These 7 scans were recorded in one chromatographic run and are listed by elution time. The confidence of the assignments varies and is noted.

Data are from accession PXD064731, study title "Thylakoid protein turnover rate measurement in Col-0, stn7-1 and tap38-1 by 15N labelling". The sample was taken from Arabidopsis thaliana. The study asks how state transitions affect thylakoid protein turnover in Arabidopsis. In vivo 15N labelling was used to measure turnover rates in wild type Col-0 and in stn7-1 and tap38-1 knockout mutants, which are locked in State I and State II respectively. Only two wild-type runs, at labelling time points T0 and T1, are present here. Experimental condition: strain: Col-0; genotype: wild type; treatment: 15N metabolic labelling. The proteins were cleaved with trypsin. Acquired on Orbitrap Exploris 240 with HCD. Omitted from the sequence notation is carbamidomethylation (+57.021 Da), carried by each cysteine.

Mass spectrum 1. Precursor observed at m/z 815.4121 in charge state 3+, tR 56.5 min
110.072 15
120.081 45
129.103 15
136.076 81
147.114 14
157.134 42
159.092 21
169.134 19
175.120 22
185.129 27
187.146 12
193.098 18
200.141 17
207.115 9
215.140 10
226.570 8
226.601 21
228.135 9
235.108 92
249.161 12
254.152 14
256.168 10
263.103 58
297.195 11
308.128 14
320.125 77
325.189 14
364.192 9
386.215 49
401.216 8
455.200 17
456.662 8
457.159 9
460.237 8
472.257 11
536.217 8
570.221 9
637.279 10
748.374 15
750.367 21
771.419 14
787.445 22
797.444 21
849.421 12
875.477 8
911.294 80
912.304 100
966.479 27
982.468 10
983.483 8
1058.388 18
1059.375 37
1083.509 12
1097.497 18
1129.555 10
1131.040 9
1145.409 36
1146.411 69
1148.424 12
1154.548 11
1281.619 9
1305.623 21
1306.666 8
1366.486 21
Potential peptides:
#1 AILVGHSAGCPVALDAYFEAPER selected as M+1	0.90
Mods: only the fixed ones | Order not shown by the fragments: A1-I2, L3-C10, P11-V12, A13-L14, A16-Y17, F18-E19, P21-E22
Interpreted peaks:
110.072 15 H immonium
120.081 45 F immonium
129.103 15 ?
136.076 81 Y immonium
147.114 14 ?
157.134 42 a2
159.092 21 ?
169.134 19 ?
175.120 22 y1
185.129 27 b2
187.146 12 ?
193.098 18 ?
200.141 17 ?
207.115 9 ?
215.140 10 ?
226.570 8 ?
226.601 21 ?
228.135 9 ?
235.108 92 ?
249.161 12 ?
254.152 14 ?
256.168 10 ?
263.103 58 ?
297.195 11 ?
308.128 14 ?
320.125 77 ?
325.189 14 ?
364.192 9 ?
386.215 49 ?
401.216 8 y3
455.200 17 ?
456.662 8 ?
457.159 9 ?
460.237 8 ?
472.257 11 y4
536.217 8 ?
570.221 9 ?
637.279 10 ?
748.374 15 y6
750.367 21 ?
771.419 14 ?
787.445 22 ?
797.444 21 ?
849.421 12 ?
875.477 8 ?
911.294 80 ?
912.304 100 ?
966.479 27 b10
982.468 10 y8
983.483 8 ?
1058.388 18 ?
1059.375 37 ?
1083.509 12 ?
1097.497 18 y9
1129.555 10 ?
1131.040 9 ?
1145.409 36 ?
1146.411 69 ?
1148.424 12 ?
1154.548 11 ?
1281.619 9 y11
1305.623 21 ?
1306.666 8 ?
1366.486 21 ?

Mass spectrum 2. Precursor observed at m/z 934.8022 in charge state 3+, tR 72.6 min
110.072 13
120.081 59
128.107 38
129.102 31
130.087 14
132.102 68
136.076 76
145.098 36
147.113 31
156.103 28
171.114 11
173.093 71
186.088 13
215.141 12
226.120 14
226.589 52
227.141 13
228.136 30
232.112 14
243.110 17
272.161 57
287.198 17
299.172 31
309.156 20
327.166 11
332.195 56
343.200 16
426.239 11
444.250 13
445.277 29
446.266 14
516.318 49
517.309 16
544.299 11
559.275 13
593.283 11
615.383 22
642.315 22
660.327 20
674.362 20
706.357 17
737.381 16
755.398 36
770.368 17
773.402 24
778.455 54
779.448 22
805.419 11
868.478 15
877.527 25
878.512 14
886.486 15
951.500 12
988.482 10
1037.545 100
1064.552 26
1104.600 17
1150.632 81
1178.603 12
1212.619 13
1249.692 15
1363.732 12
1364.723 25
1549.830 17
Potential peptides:
#1 INAVIHEMGVFYSYNEFIHNLYK selected as M+1	0.40
#2 INAVIHEMGVFYSYN[+0.9840]EFIHNLYK	0.10
The 1 Da shift has two readings: isotope or deamidation.
Interpreted peaks for the first candidate:
110.072 13 H immonium
120.081 59 F immonium
128.107 38 ?
129.102 31 y1-H2O
130.087 14 y1-NH3
132.102 68 ?
136.076 76 Y immonium
145.098 36 ?
147.113 31 y1
156.103 28 ?
171.114 11 ?
173.093 71 ?
186.088 13 ?
215.141 12 ?
226.120 14 ?
226.589 52 ?
227.141 13 ?
228.136 30 b2
232.112 14 ?
243.110 17 ?
272.161 57 ?
287.198 17 ?
299.172 31 b3
309.156 20 ?
327.166 11 ?
332.195 56 ?
343.200 16 ?
426.239 11 ?
444.250 13 ?
445.277 29 ?
446.266 14 ?
516.318 49 ?
517.309 16 ?
544.299 11 ?
559.275 13 ?
593.283 11 ?
615.383 22 ?
642.315 22 ?
660.327 20 ?
674.362 20 y5
706.357 17 ?
737.381 16 ?
755.398 36 ?
770.368 17 ?
773.402 24 ?
778.455 54 ?
779.448 22 ?
805.419 11 ?
868.478 15 ?
877.527 25 ?
878.512 14 ?
886.486 15 ?
951.500 12 ?
988.482 10 ?
1037.545 100 ?
1064.552 26 b10
1104.600 17 ?
1150.632 81 ?
1178.603 12 ?
1212.619 13 ?
1249.692 15 ?
1363.732 12 ?
1364.723 25 ?
1549.830 17 ?

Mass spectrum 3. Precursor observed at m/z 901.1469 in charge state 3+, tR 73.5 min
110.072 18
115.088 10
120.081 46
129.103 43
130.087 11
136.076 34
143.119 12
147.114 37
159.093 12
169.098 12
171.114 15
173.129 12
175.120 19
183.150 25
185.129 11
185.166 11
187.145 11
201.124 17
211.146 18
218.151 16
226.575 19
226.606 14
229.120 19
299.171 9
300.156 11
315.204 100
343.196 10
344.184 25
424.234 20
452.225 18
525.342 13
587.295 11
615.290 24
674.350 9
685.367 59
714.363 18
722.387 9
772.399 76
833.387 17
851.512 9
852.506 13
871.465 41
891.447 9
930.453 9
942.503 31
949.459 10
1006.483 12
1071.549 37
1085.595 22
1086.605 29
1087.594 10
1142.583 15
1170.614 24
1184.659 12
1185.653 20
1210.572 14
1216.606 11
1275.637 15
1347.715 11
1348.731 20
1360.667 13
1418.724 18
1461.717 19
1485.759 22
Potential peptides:
#1 VN[+0.9840]KVDLYENGTIAIVEAVSPELGNR	0.50
#2 VNKVDLYEN[+0.9840]GTIAIVEAVSPELGNR	0.35
These differ only in where the modification sits.
Interpreted peaks for the first candidate:
110.072 18 ?
115.088 10 ?
120.081 46 ?
129.103 43 ?
130.087 11 ?
136.076 34 Y immonium
143.119 12 ?
147.114 37 ?
159.093 12 ?
169.098 12 ?
171.114 15 ?
173.129 12 ?
175.120 19 y1
183.150 25 ?
185.129 11 ?
185.166 11 ?
187.145 11 ?
201.124 17 ?
211.146 18 ?
218.151 16 ?
226.575 19 ?
226.606 14 ?
229.120 19 ?
299.171 9 ?
300.156 11 int VEA
315.204 100 a3
343.196 10 b3
344.184 25 ?
424.234 20 ?
452.225 18 ?
525.342 13 ?
587.295 11 ?
615.290 24 ?
674.350 9 b12++
685.367 59 y6
714.363 18 ?
722.387 9 ?
772.399 76 y7
833.387 17 ?
851.512 9 ?
852.506 13 ?
871.465 41 y8
891.447 9 ?
930.453 9 ?
942.503 31 y9
949.459 10 ?
1006.483 12 ?
1071.549 37 y10
1085.595 22 ?
1086.605 29 ?
1087.594 10 ?
1142.583 15 ?
1170.614 24 y11
1184.659 12 ?
1185.653 20 ?
1210.572 14 ?
1216.606 11 b11-H2O
1275.637 15 ?
1347.715 11 ?
1348.731 20 ?
1360.667 13 ?
1418.724 18 b13
1461.717 19 ?
1485.759 22 ?

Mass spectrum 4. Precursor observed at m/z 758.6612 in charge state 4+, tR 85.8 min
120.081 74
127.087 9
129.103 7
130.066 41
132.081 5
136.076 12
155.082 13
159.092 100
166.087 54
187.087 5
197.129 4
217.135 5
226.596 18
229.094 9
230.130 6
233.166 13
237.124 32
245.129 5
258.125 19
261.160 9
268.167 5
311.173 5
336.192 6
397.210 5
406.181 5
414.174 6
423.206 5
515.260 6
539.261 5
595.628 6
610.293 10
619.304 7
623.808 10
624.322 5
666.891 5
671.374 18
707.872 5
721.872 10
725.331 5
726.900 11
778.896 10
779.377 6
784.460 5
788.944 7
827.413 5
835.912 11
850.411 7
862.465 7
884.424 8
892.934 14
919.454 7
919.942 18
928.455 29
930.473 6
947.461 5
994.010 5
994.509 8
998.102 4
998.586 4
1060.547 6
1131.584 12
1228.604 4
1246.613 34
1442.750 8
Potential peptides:
#1 YQAFELIHARWAMLGAAGFIIPEALNK selected as M+1	0.15
#2 YQ[+0.9840]AFELIHARWAMLGAAGFIIPEALNK	0.15
Interpreted peaks for the first candidate:
120.081 74 F immonium
127.087 9 ?
129.103 7 y1-H2O
130.066 41 ?
132.081 5 ?
136.076 12 Y immonium
155.082 13 ?
159.092 100 W immonium
166.087 54 ?
187.087 5 ?
197.129 4 ?
217.135 5 ?
226.596 18 ?
229.094 9 ?
230.130 6 ?
233.166 13 ?
237.124 32 ?
245.129 5 ?
258.125 19 ?
261.160 9 y2
268.167 5 ?
311.173 5 ?
336.192 6 y6++
397.210 5 ?
406.181 5 ?
414.174 6 ?
423.206 5 ?
515.260 6 ?
539.261 5 ?
595.628 6 ?
610.293 10 ?
619.304 7 ?
623.808 10 ?
624.322 5 ?
666.891 5 ?
671.374 18 y6
707.872 5 ?
721.872 10 ?
725.331 5 ?
726.900 11 ?
778.896 10 ?
779.377 6 ?
784.460 5 y7
788.944 7 ?
827.413 5 ?
835.912 11 ?
850.411 7 ?
862.465 7 ?
884.424 8 ?
892.934 14 ?
919.454 7 ?
919.942 18 ?
928.455 29 ?
930.473 6 ?
947.461 5 ?
994.010 5 b18++
994.509 8 b18++ M+1
998.102 4 ?
998.586 4 ?
1060.547 6 ?
1131.584 12 ?
1228.604 4 ?
1246.613 34 ?
1442.750 8 b26++

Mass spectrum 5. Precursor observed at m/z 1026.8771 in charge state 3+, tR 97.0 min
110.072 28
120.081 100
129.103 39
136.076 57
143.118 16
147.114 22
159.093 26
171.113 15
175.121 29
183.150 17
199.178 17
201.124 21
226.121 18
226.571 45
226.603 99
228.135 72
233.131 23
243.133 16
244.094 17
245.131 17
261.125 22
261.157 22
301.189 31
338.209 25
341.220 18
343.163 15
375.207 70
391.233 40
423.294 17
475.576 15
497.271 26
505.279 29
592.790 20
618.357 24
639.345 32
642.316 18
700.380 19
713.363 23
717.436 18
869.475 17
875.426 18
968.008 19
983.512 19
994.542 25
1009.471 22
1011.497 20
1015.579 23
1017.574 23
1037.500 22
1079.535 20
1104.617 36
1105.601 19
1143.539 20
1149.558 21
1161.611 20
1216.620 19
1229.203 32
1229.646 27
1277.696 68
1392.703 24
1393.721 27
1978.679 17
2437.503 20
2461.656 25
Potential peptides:
#1 INSYLIDEN[+0.9840]GIILNLDPYSNVVLNPFK	0.70
#2 INSYLIDENGIILN[+0.9840]LDPYSNVVLNPFK	0.10
#3 INSYLIDENGIILNLDPYSNVVLNPFK selected as M+1	0.05
The 1 Da shift has two readings: isotope or deamidation.
Interpreted peaks for the first candidate:
110.072 28 ?
120.081 100 F immonium
129.103 39 y1-H2O
136.076 57 Y immonium
143.118 16 ?
147.114 22 y1
159.093 26 ?
171.113 15 ?
175.121 29 ?
183.150 17 ?
199.178 17 ?
201.124 21 ?
226.121 18 ?
226.571 45 ?
226.603 99 ?
228.135 72 b2
233.131 23 ?
243.133 16 ?
244.094 17 ?
245.131 17 ?
261.125 22 ?
261.157 22 ?
301.189 31 ?
338.209 25 ?
341.220 18 int ILN
343.163 15 int NLD
375.207 70 ?
391.233 40 y3
423.294 17 ?
475.576 15 ?
497.271 26 ?
505.279 29 y4
592.790 20 ?
618.357 24 y5
639.345 32 y11++
642.316 18 ?
700.380 19 ?
713.363 23 ?
717.436 18 y6
869.475 17 ?
875.426 18 ?
968.008 19 ?
983.512 19 ?
994.542 25 ?
1009.471 22 ?
1011.497 20 ?
1015.579 23 ?
1017.574 23 y9
1037.500 22 ?
1079.535 20 ?
1104.617 36 ?
1105.601 19 ?
1143.539 20 ?
1149.558 21 ?
1161.611 20 ?
1216.620 19 ?
1229.203 32 ?
1229.646 27 ?
1277.696 68 y11
1392.703 24 y12
1393.721 27 ?
1978.679 17 ?
2437.503 20 ?
2461.656 25 ?

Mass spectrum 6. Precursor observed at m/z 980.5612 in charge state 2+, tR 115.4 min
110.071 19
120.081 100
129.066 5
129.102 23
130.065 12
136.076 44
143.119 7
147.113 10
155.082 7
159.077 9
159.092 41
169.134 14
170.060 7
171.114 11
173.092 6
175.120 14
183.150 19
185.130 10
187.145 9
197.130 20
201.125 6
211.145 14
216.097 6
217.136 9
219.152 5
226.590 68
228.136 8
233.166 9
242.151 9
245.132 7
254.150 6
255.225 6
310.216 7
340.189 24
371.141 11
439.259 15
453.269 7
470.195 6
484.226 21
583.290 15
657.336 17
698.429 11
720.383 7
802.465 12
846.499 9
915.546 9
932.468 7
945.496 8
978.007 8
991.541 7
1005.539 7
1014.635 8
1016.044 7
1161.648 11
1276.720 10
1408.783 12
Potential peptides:
#1 VPIEIMDFVIGVLDSIAK selected as M+1	0.90
Mods: none | Order not shown by the fragments: V1-P2, I5-M6, D7-F8, G11-A17
Interpreted peaks:
110.071 19 ?
120.081 100 F immonium
129.066 5 ?
129.102 23 y1-H2O
130.065 12 ?
136.076 44 ?
143.119 7 ?
147.113 10 y1
155.082 7 ?
159.077 9 ?
159.092 41 ?
169.134 14 a2
170.060 7 ?
171.114 11 ?
173.092 6 ?
175.120 14 ?
183.150 19 ?
185.130 10 ?
187.145 9 ?
197.130 20 b2
201.125 6 y2-NH3
211.145 14 ?
216.097 6 ?
217.136 9 ?
219.152 5 ?
226.590 68 ?
228.136 8 ?
233.166 9 ?
242.151 9 ?
245.132 7 ?
254.150 6 ?
255.225 6 ?
310.216 7 b3
340.189 24 int PIE
371.141 11 ?
439.259 15 b4
453.269 7 ?
470.195 6 ?
484.226 21 ?
583.290 15 ?
657.336 17 ?
698.429 11 ?
720.383 7 ?
802.465 12 y8
846.499 9 ?
915.546 9 y9
932.468 7 ?
945.496 8 b8
978.007 8 ?
991.541 7 ?
1005.539 7 ?
1014.635 8 y10
1016.044 7 ?
1161.648 11 ?
1276.720 10 y12
1408.783 12 b13-H2O

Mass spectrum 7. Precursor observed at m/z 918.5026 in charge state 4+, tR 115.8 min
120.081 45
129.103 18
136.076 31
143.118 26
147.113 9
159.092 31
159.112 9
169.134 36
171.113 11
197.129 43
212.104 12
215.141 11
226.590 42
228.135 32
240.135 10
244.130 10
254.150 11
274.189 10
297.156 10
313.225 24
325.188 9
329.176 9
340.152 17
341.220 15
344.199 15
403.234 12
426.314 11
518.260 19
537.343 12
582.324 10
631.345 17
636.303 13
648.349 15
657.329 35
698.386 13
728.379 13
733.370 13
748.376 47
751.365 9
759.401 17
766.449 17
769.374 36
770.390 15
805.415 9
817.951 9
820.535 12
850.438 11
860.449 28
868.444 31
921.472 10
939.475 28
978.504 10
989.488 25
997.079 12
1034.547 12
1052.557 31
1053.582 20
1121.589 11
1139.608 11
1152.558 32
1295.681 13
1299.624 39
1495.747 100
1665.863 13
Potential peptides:
#1 ELDPNTVVAISVGVASVALGIGIPVFYETQIDNAAK	0.90
Mods: none | Order not shown by the fragments: E1-V7, V12-G13, V14-I21, G22-I23, P24-V25, N33-A35
Interpreted peaks:
120.081 45 F immonium
129.103 18 y1-H2O
136.076 31 Y immonium
143.118 26 int VA-CO
147.113 9 y1
159.092 31 ?
159.112 9 ?
169.134 36 int PV-CO
171.113 11 int VA
197.129 43 int PV
212.104 12 int PN
215.141 11 a2
226.590 42 ?
228.135 32 int GVA
240.135 10 ?
244.130 10 int SVG
254.150 11 ?
274.189 10 ?
297.156 10 ?
313.225 24 ?
325.188 9 ?
329.176 9 ?
340.152 17 b3-H2O
341.220 15 int VALG
344.199 15 int PVF
403.234 12 y4
426.314 11 ?
518.260 19 y5
537.343 12 ?
582.324 10 int PNTVVA
631.345 17 y6
636.303 13 int PVFYE
648.349 15 ?
657.329 35 ?
698.386 13 ?
728.379 13 ?
733.370 13 ?
748.376 47 y13++
751.365 9 b7-H2O
759.401 17 y7
766.449 17 ?
769.374 36 b7
770.390 15 ?
805.415 9 ?
817.951 9 ?
820.535 12 ?
850.438 11 b8-H2O
860.449 28 y8
868.444 31 b8
921.472 10 b9-H2O
939.475 28 b9
978.504 10 ?
989.488 25 y9
997.079 12 ?
1034.547 12 b10-H2O
1052.557 31 b10
1053.582 20 ?
1121.589 11 b11-H2O
1139.608 11 b11
1152.558 32 y10
1295.681 13 b13
1299.624 39 y11
1495.747 100 y13
1665.863 13 y15